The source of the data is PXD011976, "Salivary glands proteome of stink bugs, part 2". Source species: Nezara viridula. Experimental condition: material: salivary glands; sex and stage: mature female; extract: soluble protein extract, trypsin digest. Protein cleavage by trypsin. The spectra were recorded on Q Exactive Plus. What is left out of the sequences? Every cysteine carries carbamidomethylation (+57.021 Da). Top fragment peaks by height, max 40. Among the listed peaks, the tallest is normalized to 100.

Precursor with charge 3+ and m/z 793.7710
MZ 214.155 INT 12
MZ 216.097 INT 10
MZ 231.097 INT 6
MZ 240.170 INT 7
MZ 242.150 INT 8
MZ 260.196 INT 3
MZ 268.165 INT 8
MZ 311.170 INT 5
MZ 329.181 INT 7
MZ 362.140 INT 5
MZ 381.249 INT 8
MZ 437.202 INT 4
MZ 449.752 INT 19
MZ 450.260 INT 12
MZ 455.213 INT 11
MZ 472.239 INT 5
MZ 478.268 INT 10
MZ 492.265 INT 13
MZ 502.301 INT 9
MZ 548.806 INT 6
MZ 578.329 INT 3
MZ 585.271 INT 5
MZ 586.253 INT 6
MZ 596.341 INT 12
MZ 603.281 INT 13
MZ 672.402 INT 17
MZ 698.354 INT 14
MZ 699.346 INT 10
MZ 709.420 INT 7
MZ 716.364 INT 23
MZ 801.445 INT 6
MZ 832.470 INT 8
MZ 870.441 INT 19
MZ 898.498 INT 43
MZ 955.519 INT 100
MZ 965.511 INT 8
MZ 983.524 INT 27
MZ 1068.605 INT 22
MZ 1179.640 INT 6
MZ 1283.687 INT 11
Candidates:
1. QITEMLPGILSQLGPEGLNQLK [very strong]
Molecular formula: C105H179N27O33S; Calculated mass: 2378.2879 Da; Precursor error: +1.4 ppm; Share of listed intensity explained: 88%; Taxon: Nezara viridula; Measured neutral mass: 2378.291 Da; Order not shown by the fragments: Q1-I2, T3-E4, P7-G8, S11-Q12, G17-L18, N19-Q20, L21-K22
Peak identities:
MZ 214.155 INT 12 a2
MZ 216.097 INT 10 int SQ
MZ 231.097 INT 6 int TE
MZ 240.170 INT 7 n/a
MZ 242.150 INT 8 b2
MZ 260.196 INT 3 y2
MZ 268.165 INT 8 int LPG
MZ 311.170 INT 5 int LSQ-18
MZ 329.181 INT 7 int LSQ
MZ 362.140 INT 5 int TEM
MZ 381.249 INT 8 int LPGI
MZ 437.202 INT 4 n/a
MZ 449.752 INT 19 y8^2+
MZ 450.260 INT 12 n/a
MZ 455.213 INT 11 b4-17
MZ 472.239 INT 5 b4
MZ 478.268 INT 10 y9^2+
MZ 492.265 INT 13 n/a
MZ 502.301 INT 9 y4
MZ 548.806 INT 6 n/a
MZ 578.329 INT 3 n/a
MZ 585.271 INT 5 b5-18
MZ 586.253 INT 6 b5-17
MZ 596.341 INT 12 int PGILSQ
MZ 603.281 INT 13 b5
MZ 672.402 INT 17 y6
MZ 698.354 INT 14 b6-18
MZ 699.346 INT 10 n/a
MZ 709.420 INT 7 n/a
MZ 716.364 INT 23 b6
MZ 801.445 INT 6 y7
MZ 832.470 INT 8 y16^2+
MZ 870.441 INT 19 b8
MZ 898.498 INT 43 y8
MZ 955.519 INT 100 y9
MZ 965.511 INT 8 b9-18
MZ 983.524 INT 27 b9
MZ 1068.605 INT 22 y10
MZ 1179.640 INT 6 y11-17
MZ 1283.687 INT 11 y12